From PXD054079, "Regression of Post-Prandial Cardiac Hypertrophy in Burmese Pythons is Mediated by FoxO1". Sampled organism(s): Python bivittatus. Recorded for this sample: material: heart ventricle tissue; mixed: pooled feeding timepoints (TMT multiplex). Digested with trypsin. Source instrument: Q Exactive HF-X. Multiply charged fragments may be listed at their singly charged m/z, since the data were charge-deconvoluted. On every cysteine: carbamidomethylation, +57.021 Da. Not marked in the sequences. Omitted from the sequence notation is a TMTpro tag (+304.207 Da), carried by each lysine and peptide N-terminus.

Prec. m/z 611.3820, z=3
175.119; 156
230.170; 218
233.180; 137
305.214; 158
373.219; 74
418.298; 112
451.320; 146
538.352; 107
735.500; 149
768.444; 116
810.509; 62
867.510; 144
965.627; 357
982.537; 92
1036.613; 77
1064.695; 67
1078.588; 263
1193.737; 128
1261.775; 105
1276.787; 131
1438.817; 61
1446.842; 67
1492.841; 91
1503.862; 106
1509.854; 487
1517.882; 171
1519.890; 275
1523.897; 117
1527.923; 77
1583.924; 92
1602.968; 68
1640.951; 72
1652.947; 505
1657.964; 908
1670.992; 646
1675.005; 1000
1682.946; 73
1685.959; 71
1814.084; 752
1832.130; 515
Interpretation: LKDVETSK (confident)
PTMs: only the fixed ones; Chemical formula: C63[13C]21H145N13[15N]6O24; Theoretical neutral mass: 1831.1236 Da; Precursor error: +0.3 ppm; Intensity explained: 22%; Backbone bonds with an ion: 7 of 7; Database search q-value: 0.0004; Protein match: Protein kinase C and casein kinase substrate in neurons protein 3 isoform X1 (PACSIN3, A0A9F5MX00); Location: 147-154
Fragment annotation: 1832.130: precursor | 965.627: b3 | 305.214: cleaved tag | 451.320: y1 | 867.510: y5 | 1193.737: b5 | 768.444: y4 | 418.298: b1 | 538.352: y2 | 982.537: y6 | 1064.695: b4